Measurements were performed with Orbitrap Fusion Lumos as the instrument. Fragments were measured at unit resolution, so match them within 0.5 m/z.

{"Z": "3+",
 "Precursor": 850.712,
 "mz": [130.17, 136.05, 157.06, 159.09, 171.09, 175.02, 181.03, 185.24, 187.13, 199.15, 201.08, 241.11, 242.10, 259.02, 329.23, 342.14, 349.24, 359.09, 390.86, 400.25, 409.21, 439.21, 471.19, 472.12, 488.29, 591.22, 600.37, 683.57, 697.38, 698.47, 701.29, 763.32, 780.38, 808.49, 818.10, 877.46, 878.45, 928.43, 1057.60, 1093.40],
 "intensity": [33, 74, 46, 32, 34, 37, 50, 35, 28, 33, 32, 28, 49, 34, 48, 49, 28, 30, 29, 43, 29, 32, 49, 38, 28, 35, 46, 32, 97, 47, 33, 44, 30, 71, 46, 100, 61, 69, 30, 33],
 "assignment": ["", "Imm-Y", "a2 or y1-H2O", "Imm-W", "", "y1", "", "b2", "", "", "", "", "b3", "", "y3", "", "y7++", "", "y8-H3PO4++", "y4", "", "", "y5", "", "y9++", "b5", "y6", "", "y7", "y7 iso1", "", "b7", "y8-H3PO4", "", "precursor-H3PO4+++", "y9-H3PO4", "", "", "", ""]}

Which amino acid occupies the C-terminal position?
Arginine (R)

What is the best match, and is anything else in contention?
- ALGYWGDPEDTQELPT[Phospho]PEAAPGR (confident)